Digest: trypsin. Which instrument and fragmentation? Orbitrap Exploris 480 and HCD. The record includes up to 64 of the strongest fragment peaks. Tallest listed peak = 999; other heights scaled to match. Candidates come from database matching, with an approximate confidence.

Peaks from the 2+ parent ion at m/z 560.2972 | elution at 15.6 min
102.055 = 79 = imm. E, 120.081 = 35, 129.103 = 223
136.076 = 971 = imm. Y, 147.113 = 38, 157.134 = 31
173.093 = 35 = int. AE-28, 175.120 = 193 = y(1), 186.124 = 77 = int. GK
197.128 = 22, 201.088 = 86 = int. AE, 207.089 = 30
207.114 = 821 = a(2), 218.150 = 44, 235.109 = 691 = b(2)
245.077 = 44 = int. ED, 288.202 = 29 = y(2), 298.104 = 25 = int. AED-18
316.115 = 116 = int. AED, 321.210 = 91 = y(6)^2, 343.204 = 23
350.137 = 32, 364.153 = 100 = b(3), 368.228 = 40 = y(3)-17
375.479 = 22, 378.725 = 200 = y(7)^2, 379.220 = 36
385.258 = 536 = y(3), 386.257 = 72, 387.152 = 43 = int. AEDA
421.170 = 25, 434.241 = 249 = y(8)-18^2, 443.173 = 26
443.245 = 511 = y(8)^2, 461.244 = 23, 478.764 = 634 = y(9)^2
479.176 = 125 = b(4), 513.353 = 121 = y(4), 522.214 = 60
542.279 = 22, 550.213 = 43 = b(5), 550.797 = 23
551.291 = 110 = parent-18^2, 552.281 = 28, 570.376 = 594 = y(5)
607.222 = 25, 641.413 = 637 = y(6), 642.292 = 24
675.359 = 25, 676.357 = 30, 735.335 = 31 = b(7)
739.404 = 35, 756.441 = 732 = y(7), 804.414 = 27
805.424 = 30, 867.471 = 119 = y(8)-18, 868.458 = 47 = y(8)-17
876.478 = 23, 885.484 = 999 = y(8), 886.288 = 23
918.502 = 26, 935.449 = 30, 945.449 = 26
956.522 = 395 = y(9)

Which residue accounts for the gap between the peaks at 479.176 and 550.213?
That is a gap of 71.037, so it matches alanine (A) (residue mass 71.037).

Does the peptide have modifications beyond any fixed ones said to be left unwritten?
No.

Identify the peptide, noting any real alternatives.
YAEDAGKPLR (confident)

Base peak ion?
For m/z 885.484, the assignment is y(8): the last 8 residues (EDAGKPLR), charge 1+.

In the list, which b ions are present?
b2, b3, b4, b5 and b7.